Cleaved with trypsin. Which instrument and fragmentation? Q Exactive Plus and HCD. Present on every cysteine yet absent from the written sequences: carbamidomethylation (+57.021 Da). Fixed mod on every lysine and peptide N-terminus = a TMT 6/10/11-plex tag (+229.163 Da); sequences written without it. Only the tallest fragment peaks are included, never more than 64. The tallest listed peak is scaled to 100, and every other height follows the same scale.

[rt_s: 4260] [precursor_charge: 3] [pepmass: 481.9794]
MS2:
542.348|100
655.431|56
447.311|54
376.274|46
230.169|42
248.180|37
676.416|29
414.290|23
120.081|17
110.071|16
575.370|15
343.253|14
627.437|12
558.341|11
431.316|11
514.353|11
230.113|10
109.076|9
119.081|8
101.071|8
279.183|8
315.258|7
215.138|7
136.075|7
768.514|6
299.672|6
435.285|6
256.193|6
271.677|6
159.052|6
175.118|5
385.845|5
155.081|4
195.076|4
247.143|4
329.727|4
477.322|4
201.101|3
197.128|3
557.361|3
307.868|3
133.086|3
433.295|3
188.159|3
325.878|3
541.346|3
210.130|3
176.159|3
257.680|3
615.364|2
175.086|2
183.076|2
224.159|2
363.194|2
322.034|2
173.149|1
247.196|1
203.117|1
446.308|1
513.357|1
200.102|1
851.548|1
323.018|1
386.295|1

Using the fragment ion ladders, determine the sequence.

Neutral mass 1442.916 Da (precursor m/z 481.9794, 3+).

y ions, from the C-terminus, starting at water plus a proton (19.018):
y1 376.274: +357.256 = K(+229.16)
y2 447.311: +71.037 = A
y3 575.370: +128.059 = Q
y4 676.416: +101.046 = T
Beyond the last y ion, up to the whole peptide (MH+): 767.51 = a stretch that the mass alone does not identify

b series, N-terminal end first, starting from the mass of a proton (1.007):
b1 343.253: +342.246 = L/I with the terminal +229.16
b2 414.290: +71.037 = A
b3 542.348: +128.058 = Q
b4 655.431: +113.083 = L/I
b5 768.514: +113.083 = L/I

The sequence assigned to this spectrum is LAQLITQAK, and its computed mass is 1442.923 Da. The steps do not tell L from I, so the letters chosen there are not shown by the ladders.

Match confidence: 0.99
What each peak is: 101.071 [Q immonium], 197.128 [IT-H2O internal], 200.102 [AQ internal], 215.138 [IT internal], 224.159 [y2++], 230.113 [TQ internal], 230.169 [tag ion], 315.258 [a1], 343.253 [b1], 376.274 [y1], 386.295 [a2], 414.290 [b2], 447.311 [y2], 514.353 [a3], 542.348 [b3], 557.361 [y3-H2O], 558.341 [y3-NH3], 575.370 [y3], 627.437 [a4], 655.431 [b4], 676.416 [y4], 768.514 [b5], 851.548 [b6-H2O]